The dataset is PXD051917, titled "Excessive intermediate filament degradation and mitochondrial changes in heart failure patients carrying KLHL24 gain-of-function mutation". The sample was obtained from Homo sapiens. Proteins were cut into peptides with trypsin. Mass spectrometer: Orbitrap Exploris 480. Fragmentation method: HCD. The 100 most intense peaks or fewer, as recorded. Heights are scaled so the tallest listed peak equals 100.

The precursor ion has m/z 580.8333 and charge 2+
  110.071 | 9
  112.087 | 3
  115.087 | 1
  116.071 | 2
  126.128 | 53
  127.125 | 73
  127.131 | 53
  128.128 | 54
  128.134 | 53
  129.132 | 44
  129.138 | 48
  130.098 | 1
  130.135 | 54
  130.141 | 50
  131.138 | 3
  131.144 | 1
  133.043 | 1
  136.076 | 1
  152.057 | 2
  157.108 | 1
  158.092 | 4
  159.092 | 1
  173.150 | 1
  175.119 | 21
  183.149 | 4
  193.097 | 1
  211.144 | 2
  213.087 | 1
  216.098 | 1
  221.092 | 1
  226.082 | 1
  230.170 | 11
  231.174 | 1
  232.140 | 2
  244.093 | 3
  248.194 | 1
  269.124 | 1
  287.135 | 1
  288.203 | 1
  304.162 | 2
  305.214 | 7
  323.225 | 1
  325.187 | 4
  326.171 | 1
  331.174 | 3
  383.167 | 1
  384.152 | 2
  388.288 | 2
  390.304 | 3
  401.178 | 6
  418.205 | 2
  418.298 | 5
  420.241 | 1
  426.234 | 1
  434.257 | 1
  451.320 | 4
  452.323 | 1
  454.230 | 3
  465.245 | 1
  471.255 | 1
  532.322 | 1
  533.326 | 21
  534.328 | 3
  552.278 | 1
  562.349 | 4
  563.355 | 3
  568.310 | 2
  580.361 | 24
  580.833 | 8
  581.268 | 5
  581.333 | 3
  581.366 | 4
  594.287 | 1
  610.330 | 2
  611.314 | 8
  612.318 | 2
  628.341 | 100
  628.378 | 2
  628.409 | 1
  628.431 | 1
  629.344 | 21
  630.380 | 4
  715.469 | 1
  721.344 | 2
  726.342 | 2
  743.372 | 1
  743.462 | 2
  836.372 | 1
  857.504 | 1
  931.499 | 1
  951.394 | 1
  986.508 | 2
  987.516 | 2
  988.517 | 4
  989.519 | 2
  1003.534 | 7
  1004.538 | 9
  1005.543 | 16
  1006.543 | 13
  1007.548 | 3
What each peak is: 112.09 [Imm-R-NH3], 126.13 [reporter ion], 127.13 [reporter ion], 127.13 [reporter ion], 128.13 [reporter ion], 128.13 [reporter ion], 129.13 [reporter ion], 129.14 [reporter ion], 130.14 [reporter ion], 130.14 [reporter ion], 131.14 [reporter ion], 131.14 [reporter ion], 157.11 [y1-H2O], 158.09 [y1-NH3], 175.12 [y1], 183.15 [int PI-CO], 211.14 [int PI], 213.09 [int DP], 216.10 [int NE-CO], 226.08 [int NE-H2O], 244.09 [int NE], 287.14 [y2-NH3], 304.16 [y2], 305.21 [cleaved tag], 325.19 [int PIN], 326.17 [int DPI], 390.30 [a1], 401.18 [y3-NH3], 418.21 [y3], 418.30 [b1], 454.23 [int PINE], 533.33 [b2], 534.33 [b2 isotope], 580.83 [precursor++], 581.33 [precursor++ isotope], 610.33 [y5-H2O], 611.31 [y5-NH3], 612.32 [y5-NH3 isotope], 628.34 [y5], 630.38 [b3], 715.47 [a4], 726.34 [y6-NH3], 743.37 [y6], 743.46 [b4], 857.50 [b5]
First choice: (+304.21)-IDPINER
Est. probability: 99%
Calculated mass: 1159.6522 Da
Precursor error: -0.1 ppm
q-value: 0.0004